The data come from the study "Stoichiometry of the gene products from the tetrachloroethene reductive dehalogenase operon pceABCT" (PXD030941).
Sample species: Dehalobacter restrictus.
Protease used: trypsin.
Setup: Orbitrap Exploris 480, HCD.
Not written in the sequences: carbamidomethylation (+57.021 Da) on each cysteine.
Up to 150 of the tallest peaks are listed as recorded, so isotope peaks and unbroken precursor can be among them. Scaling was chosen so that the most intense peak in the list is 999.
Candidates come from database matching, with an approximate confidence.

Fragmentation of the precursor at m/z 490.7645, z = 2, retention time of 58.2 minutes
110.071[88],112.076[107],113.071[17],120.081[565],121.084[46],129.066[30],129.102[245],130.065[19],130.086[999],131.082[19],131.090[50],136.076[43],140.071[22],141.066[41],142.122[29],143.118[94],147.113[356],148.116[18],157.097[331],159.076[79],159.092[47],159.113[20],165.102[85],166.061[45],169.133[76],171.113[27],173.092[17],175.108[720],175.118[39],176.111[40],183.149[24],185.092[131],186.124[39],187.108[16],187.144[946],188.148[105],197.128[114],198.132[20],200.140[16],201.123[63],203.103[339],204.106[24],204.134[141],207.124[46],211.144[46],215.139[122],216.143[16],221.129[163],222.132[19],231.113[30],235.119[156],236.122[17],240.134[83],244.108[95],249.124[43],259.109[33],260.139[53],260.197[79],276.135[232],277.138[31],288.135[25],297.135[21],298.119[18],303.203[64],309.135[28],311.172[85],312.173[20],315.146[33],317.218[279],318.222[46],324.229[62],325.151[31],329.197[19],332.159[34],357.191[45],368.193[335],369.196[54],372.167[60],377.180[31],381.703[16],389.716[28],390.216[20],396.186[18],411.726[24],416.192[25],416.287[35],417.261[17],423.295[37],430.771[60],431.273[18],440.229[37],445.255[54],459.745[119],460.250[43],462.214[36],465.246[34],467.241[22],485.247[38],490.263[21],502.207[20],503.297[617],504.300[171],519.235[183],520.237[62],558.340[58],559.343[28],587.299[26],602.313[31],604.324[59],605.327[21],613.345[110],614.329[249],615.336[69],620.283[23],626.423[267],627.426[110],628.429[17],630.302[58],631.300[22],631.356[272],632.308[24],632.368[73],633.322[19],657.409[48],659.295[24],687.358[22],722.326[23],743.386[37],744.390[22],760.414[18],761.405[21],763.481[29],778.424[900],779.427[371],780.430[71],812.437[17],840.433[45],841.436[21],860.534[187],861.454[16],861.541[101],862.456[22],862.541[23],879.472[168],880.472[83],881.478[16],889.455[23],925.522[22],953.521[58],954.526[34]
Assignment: TTFQWGIK
Certainty: 99%
Calculated monoisotopic mass: 979.5127 Da; Share of listed intensity explained: 57%; Cleavages seen: 7 of 7; Species: Dehalobacter restrictus; Order taken from the database: none
Ions assigned:
120.081	F immonium
121.084	F immonium 13C
129.102	y1-18
130.086	y1-17
131.090	y1-17 13C
143.118	internal-GI-28
147.113	y1
148.116	y1 13C
159.092	W immonium
171.113	internal-GI
175.108	a2
176.111	a2 13C
185.092	b2-18
203.103	b2
204.106	b2 13C
221.129	internal-TF-28
222.132	internal-TF-28 13C
231.113	internal-TF-18
244.108	internal-WG
249.124	internal-TF
260.197	y2
276.135	internal-FQ
277.138	internal-FQ 13C
315.146	internal-QW
317.218	y3
318.222	y3 13C
332.159	b3-18
357.191	internal-WGI
372.167	internal-QWG
377.180	internal-TFQ
389.716	y6^2+
390.216	y6^2+ 13C
462.214	internal-FQW
485.247	internal-QWGI
503.297	y4
504.300	y4 13C
519.235	internal-FQWG
520.237	internal-FQWG 13C
614.329	y5-17
615.336	y5-17 13C
631.356	y5
761.405	y6-17
778.424	y6
779.427	y6 13C
780.430	y6 13C2
861.454	y7-18
879.472	y7
880.472	y7 13C
881.478	y7 13C2